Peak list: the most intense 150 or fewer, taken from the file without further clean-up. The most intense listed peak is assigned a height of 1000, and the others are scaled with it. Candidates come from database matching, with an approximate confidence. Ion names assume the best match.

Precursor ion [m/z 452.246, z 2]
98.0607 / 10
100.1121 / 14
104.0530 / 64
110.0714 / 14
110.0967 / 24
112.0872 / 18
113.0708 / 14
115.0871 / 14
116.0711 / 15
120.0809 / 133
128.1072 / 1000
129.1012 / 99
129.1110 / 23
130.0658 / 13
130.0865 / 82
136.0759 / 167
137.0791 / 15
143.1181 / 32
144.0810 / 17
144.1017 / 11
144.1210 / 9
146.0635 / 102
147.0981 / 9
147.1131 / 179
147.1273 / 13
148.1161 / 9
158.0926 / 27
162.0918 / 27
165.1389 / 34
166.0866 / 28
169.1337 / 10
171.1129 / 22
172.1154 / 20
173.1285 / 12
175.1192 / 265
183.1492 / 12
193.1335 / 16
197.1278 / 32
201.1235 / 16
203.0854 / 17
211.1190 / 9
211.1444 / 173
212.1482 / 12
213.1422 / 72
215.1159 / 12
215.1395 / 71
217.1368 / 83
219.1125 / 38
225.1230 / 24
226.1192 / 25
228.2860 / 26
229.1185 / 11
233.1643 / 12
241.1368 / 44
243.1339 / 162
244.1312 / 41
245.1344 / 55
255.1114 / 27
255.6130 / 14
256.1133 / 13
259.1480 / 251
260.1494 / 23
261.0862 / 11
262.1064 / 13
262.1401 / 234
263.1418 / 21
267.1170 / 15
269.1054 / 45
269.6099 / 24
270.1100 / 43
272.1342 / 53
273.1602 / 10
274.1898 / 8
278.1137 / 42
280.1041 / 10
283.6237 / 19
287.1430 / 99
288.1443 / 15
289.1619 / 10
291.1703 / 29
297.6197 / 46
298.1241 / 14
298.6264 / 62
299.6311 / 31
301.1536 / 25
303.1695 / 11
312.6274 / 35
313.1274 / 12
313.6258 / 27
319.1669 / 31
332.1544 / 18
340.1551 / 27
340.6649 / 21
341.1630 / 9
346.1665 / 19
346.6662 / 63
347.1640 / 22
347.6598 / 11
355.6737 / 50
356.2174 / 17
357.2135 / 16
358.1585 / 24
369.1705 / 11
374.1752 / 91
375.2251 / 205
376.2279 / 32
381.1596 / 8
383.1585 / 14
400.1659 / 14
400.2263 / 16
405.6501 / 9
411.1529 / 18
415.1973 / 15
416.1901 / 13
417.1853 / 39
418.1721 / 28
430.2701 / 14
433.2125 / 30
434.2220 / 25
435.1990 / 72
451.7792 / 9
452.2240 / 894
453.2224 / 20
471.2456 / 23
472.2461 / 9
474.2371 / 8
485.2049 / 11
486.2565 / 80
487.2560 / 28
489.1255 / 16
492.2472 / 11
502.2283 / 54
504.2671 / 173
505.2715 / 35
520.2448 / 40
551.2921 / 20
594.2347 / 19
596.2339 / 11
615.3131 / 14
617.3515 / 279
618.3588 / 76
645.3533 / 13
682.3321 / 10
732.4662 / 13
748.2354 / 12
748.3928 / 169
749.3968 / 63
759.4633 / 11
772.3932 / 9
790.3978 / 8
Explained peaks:
mz,ion
147.1131,y1
262.1401,y2
375.2251,y3
504.2671,y4
617.3515,y5
748.3928,y6
287.1430,b2
400.2263,b3
129.1012,y1-18
130.0865,y1-17
244.1312,y2-18
357.2135,y3-18
486.2565,y4-18
128.1072,a1
259.1480,a2
201.1235,internal LD-28
215.1395,internal IE-28
217.1368,internal MI-28
225.1230,internal IE-18
229.1185,internal LD
243.1339,internal IE
245.1344,internal MI
356.2174,internal IEL
358.1585,internal ELD
374.1752,internal MIE
471.2456,internal IELD
487.2560,internal MIEL
104.0530,M immonium
129.1110,a1 iso1
148.1161,y1 iso1
260.1494,a2 iso1
263.1418,y2 iso1
288.1443,b2 iso1
376.2279,y3 iso1
472.2461,internal IELD iso1
505.2715,y4 iso1
618.3588,y5 iso1
749.3968,y6 iso1
Candidate: (ac)-LMIELDK
P(correct): 0.90
Modifications: acetylation on the N-terminus
Calculated monoisotopic mass: 902.4783 Da
Explained intensity: 49%
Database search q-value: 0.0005

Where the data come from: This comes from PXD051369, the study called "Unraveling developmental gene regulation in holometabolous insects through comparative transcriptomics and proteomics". The specimen is from Bombyx mori. Recorded for this sample: material: whole animal; time: egg, freshly laid (white); stage: egg. Enzyme: trypsin. The mass spectrometer used was Orbitrap Exploris 480, with HCD as the fragmentation method.